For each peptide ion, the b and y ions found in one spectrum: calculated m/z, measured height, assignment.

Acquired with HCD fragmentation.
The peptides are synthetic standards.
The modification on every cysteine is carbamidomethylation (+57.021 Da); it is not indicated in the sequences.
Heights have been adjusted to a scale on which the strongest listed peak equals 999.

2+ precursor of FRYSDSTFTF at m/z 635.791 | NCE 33
166.086 999 y1
267.134 579 y2
553.251 70 b9++
669.299 330 b5
756.331 140 b6
857.379 500 b7
1004.447 470 b8
1105.495 90 b9

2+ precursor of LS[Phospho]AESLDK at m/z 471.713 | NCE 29
147.113 380 y1
262.140 659 y2
281.090 190 b2
375.224 320 y3
462.256 999 y4
591.298 529 y5
662.336 779 y6
829.334 450 y7

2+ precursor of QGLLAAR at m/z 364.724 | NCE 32
175.119 719 y1
186.087 70 b2
246.156 290 y2
299.171 40 b3
317.193 999 y3
430.277 819 y4
543.361 310 y5
600.383 300 y6

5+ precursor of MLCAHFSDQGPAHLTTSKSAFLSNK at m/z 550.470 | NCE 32
131.081 380 y2++
147.113 949 y1
245.132 460 b2
261.156 310 y2
304.674 100 y5++
348.188 729 y3
447.756 130 y8++
461.272 569 y4
478.596 160 y13+++
534.626 140 y15+++
541.796 569 y10++
553.634 260 y16+++
592.320 360 y11++
596.320 210 y17+++
608.340 889 y5
634.662 110 y18+++
648.862 410 y12++
679.377 629 y6
712.695 190 y20+++
717.391 380 y13++
752.910 120 y14++
758.382 220 y21+++
766.409 999 y7
782.061 140 y22+++
801.436 270 y15++
829.947 220 y16++

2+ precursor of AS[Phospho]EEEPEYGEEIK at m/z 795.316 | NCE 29
147.113 40 y1
260.197 30 y2
389.239 20 y3
482.735 120 y8++
497.128 10 b4
518.282 10 y4
547.256 10 y9++
575.304 120 y5
626.171 20 b5
738.367 90 y6
867.409 40 y7
964.462 999 y8
1093.505 170 y9
1222.547 80 y10

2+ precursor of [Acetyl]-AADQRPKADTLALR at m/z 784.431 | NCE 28
175.119 110 y1
570.846 20 y10++
573.372 250 y5
584.279 80 b5
634.875 999 y11++
688.399 10 y6
692.389 10 y12++
697.375 20 b13++
759.436 20 y7
984.584 120 y9
995.490 150 b9
1280.659 10 b12
1393.743 30 b13

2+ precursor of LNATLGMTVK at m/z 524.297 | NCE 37
147.113 380 y1
228.134 999 b2
246.181 260 y2
299.171 190 b3
324.691 10 y6++
347.229 450 y3
375.215 50 y7++
400.219 30 b4
478.269 170 y4
535.291 879 y5
648.375 669 y6
749.423 529 y7
820.460 619 y8
934.503 310 y9

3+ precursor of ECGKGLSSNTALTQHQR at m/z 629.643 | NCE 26
175.119 111 y1
290.081 166 b2
303.178 278 y2
335.175 166 y5++
391.717 278 y6++
427.236 166 y7++
440.236 278 y3
477.759 166 y8++
517.732 333 b10++
553.251 278 b11++
568.295 389 y4
578.297 111 y10++
621.813 278 y11++
669.343 999 y5
678.355 111 y12++
706.866 888 y13++
770.913 111 y14++
782.427 943 y6
792.875 111 b15++
799.424 611 y15++
853.464 389 y7
856.905 55 b16++
933.409 55 b9
954.512 111 y8
1105.494 55 b11

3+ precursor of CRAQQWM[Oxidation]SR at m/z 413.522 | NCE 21
175.119 50 y1
258.621 300 b4++
262.151 380 y2
298.136 150 y4++
317.139 90 b2
322.650 320 b5++
388.176 160 b3
409.186 999 y3
415.690 140 b6++
516.235 659 b4
595.266 969 y4
644.293 490 b5
723.324 240 y5

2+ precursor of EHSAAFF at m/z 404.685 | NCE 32
166.086 999 y1
267.109 430 b2
313.155 80 y2
354.141 170 b3
425.178 250 b4
496.215 490 b5
643.283 60 b6

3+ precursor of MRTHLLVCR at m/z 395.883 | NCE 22
263.631 368 b4++
320.173 631 b5++
330.697 105 y5++
335.150 158 y2
376.715 263 b6++
434.218 946 y3
526.255 999 b4
547.302 946 y4
639.340 158 b5
660.386 158 y5